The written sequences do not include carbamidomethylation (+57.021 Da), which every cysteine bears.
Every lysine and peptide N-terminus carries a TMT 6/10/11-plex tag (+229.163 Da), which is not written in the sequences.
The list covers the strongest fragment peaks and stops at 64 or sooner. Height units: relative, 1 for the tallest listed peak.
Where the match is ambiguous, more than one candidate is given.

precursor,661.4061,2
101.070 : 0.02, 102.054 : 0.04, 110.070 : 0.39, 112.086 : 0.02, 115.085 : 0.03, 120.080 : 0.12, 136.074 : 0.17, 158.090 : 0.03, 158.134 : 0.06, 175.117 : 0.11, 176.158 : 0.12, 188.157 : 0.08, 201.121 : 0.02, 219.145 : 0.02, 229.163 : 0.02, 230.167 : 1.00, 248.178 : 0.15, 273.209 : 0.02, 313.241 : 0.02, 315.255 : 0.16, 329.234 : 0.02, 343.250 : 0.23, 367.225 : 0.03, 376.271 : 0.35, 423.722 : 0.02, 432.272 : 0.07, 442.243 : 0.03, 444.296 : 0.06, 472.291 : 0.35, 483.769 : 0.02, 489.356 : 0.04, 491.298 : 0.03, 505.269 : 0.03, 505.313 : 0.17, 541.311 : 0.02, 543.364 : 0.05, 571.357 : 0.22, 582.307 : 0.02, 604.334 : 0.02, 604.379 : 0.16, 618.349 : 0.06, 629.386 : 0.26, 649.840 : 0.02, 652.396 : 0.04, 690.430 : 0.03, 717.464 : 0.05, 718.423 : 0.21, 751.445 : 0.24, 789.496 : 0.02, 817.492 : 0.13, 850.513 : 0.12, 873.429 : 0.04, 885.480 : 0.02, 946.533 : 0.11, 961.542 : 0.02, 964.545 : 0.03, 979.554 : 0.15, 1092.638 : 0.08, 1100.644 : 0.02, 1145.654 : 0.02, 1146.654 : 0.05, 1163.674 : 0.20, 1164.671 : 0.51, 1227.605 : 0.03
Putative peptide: LEVFVEK
Assignment confidence: 99%
Not ruled out: none
Modified residues: only the fixed ones
Share of listed intensity explained: 57%
Backbone bonds with an ion: 6 of 6
Source protein: Integrin beta (NEMVEDRAFT_v1g123281, A7SM23)
Location: 668-674
Organism: Nematostella vectensis
Ions assigned:
101.070 : 0.02 [unassigned], 102.054 : 0.04 [Imm-E], 110.070 : 0.39 [unassigned], 112.086 : 0.02 [unassigned], 115.085 : 0.03 [unassigned], 120.080 : 0.12 [Imm-F], 136.074 : 0.17 [unassigned], 158.090 : 0.03 [unassigned], 158.134 : 0.06 [unassigned], 175.117 : 0.11 [unassigned], 176.158 : 0.12 [unassigned], 188.157 : 0.08 [unassigned], 201.121 : 0.02 [unassigned], 219.145 : 0.02 [unassigned], 229.163 : 0.02 [unassigned], 230.167 : 1.00 [whole tag], 248.178 : 0.15 [unassigned], 273.209 : 0.02 [unassigned], 313.241 : 0.02 [unassigned], 315.255 : 0.16 [a1], 329.234 : 0.02 [unassigned], 343.250 : 0.23 [b1], 367.225 : 0.03 [y4-H2O^2], 376.271 : 0.35 [y1], 423.722 : 0.02 [unassigned], 432.272 : 0.07 [unassigned], 442.243 : 0.03 [unassigned], 444.296 : 0.06 [a2], 472.291 : 0.35 [b2], 483.769 : 0.02 [unassigned], 489.356 : 0.04 [unassigned], 491.298 : 0.03 [unassigned], 505.269 : 0.03 [unassigned], 505.313 : 0.17 [y2], 541.311 : 0.02 [unassigned], 543.364 : 0.05 [a3], 571.357 : 0.22 [b3], 582.307 : 0.02 [unassigned], 604.334 : 0.02 [unassigned], 604.379 : 0.16 [y3], 618.349 : 0.06 [unassigned], 629.386 : 0.26 [unassigned], 649.840 : 0.02 [unassigned], 652.396 : 0.04 [precursor-H2O^2], 690.430 : 0.03 [a4], 717.464 : 0.05 [unassigned], 718.423 : 0.21 [b4], 751.445 : 0.24 [y4], 789.496 : 0.02 [a5], 817.492 : 0.13 [b5], 850.513 : 0.12 [y5], 873.429 : 0.04 [unassigned], 885.480 : 0.02 [unassigned], 946.533 : 0.11 [b6], 961.542 : 0.02 [y6-H2O], 964.545 : 0.03 [unassigned], 979.554 : 0.15 [y6], 1092.638 : 0.08 [unassigned], 1100.644 : 0.02 [unassigned], 1145.654 : 0.02 [unassigned], 1146.654 : 0.05 [unassigned], 1163.674 : 0.20 [unassigned], 1164.671 : 0.51 [unassigned], 1227.605 : 0.03 [unassigned]

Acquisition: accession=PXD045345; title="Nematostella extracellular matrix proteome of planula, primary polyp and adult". Species of origin: Nematostella vectensis. Experimental condition: material: decellularized mesoglea (extracellular matrix). Digestion: trypsin. Acquisition was done on Q Exactive.